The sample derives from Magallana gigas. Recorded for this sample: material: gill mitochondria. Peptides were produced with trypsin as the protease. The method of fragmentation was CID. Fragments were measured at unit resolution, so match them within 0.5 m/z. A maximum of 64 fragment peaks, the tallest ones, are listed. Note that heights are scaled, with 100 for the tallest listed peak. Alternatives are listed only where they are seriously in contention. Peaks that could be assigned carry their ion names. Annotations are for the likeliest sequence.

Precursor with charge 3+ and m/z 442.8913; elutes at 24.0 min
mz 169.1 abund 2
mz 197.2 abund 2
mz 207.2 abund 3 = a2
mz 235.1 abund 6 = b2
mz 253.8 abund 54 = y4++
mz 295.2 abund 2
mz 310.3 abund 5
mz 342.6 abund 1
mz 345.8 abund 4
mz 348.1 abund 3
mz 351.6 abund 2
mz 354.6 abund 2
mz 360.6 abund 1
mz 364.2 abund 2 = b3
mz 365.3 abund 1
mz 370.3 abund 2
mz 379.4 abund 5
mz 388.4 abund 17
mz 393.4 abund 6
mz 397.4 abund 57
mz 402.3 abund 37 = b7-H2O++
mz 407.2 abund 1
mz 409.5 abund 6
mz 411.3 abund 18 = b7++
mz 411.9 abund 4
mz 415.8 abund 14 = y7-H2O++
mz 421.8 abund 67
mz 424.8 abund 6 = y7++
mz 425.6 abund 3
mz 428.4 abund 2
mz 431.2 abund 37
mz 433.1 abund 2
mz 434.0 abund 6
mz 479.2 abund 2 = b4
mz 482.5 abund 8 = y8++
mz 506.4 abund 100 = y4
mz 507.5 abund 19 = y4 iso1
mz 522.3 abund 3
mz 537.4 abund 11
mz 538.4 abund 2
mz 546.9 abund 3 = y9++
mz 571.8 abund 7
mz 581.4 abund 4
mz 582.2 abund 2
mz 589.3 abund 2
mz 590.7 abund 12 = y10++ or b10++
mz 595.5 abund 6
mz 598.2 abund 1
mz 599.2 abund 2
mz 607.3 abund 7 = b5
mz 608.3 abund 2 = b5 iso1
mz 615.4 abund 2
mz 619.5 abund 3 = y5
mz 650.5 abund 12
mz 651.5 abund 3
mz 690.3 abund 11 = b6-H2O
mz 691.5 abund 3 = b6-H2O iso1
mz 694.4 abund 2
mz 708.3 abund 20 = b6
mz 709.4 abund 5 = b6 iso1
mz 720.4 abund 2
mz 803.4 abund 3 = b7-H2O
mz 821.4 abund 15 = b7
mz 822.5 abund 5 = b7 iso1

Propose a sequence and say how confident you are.
M(+15.99)SEDKTIPVYK (prob. 99%)

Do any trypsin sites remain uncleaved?
It contains 1, located after K5.

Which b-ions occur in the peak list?
b2, b3, b4, b5, b6 and b7.